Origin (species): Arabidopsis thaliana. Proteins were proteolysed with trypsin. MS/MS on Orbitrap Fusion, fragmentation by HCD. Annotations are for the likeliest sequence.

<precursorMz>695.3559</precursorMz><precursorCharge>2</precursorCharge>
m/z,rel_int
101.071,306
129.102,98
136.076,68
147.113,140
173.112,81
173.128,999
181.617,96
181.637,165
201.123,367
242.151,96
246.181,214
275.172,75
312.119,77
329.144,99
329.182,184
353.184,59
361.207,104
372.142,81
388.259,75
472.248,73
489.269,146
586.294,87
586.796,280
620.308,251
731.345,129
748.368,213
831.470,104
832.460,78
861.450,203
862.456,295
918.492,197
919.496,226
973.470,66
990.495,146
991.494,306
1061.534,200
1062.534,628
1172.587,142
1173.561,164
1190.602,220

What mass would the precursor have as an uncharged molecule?
(m/z − 1.00728) × 2 = 1388.697 Da.

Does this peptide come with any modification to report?
Nope.

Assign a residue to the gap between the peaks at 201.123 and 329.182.
The match is glutamine (Q): gap 128.059, residue mass 128.059.

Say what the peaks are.
y1 +K 147.113, y2 +V 246.181, y3 +D 361.207, y4 +Q 489.269, y5 +M 620.308, y6 +Q 748.368, y7 +L 861.450, y8 +E 990.495, y9 +A 1061.534, b2 +SL 201.123, b3 +Q 329.182, y1-H2O 129.102, y6-NH3 731.345, y8-NH3 973.470, y10-H2O++ 586.294, a2 173.128, internal-LQ 242.151, internal-QAE 329.144, imm Q 101.071

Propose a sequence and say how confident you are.
  SLQAELQMQDVK [0.99]

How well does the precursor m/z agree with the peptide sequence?
The m/z should be 695.3558 in theory, so the error is +0.2 ppm.

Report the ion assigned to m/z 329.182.
m/z 329.182 is assigned as b3, that is, the first 3 residues (SLQ), charge 1+.

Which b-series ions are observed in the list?
b2 and b3.